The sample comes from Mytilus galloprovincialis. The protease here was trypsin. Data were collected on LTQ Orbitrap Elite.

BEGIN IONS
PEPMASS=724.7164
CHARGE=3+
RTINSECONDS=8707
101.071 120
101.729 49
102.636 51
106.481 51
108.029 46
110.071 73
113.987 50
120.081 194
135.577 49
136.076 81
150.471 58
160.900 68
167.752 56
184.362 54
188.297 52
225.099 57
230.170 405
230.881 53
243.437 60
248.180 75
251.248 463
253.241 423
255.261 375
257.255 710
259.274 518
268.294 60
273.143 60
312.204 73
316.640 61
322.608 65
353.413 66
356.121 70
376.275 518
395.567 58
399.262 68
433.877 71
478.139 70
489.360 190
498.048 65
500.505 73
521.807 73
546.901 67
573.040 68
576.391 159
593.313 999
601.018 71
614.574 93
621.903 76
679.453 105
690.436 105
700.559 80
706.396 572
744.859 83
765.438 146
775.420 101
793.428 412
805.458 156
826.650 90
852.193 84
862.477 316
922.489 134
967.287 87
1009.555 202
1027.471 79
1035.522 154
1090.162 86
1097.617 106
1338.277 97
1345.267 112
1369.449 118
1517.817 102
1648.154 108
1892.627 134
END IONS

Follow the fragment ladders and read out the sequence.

The precursor's neutral mass is 2171.127 Da, given m/z 724.7164 and charge 3+.

y series (read from the C-terminus; start 19.018, water plus a proton):
y1 376.275: +357.257 = K(+229.16)
y2 489.360: +113.085 = L/I
y3 576.391: +87.031 = S
y4 690.436: +114.045 = N
y5 805.458: +115.022 = D
y6 862.477: +57.019 = G
y7 1009.555: +147.078 = F
The last y ion falls 1162.58 short of MH+, which corresponds to a gap, not read here

b series, read from the N-terminus, starting from a proton (1.007):
b(n) 593.313: +592.306 = a gap, not read here
b(n) 706.396: +113.083 = L/I
b(n) 793.428: +87.032 = S
b(n) 1035.522: +242.094 = a gap (could be N + Q, in either order)

The complement of y 1009.555 lies 128.06 from b 1035.522: Q

Putting the steps together: (592.306 Da)LS(242.094 Da)QFGDNSLK[+229.1629]. This is not a full sequence. I and L are not distinguished.

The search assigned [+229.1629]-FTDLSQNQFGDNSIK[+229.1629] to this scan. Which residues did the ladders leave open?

- [+229.1629]-FTD: calculated 592.306, observed 592.306
- QN: calculated 242.102, observed 242.094
The peptide's calculated mass is 2171.126 Da.

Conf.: 99%
Peak annotations:
- 101.071: Q immonium
- 120.081: F immonium
- 230.170: whole tag
- 376.275: y1
- 489.360: y2
- 576.391: y3
- 593.313: b3
- 690.436: y4
- 706.396: b4
- 765.438: a5
- 775.420: b5-H2O
- 793.428: b5
- 805.458: y5
- 862.477: y6
- 1009.555: y7
- 1035.522: b7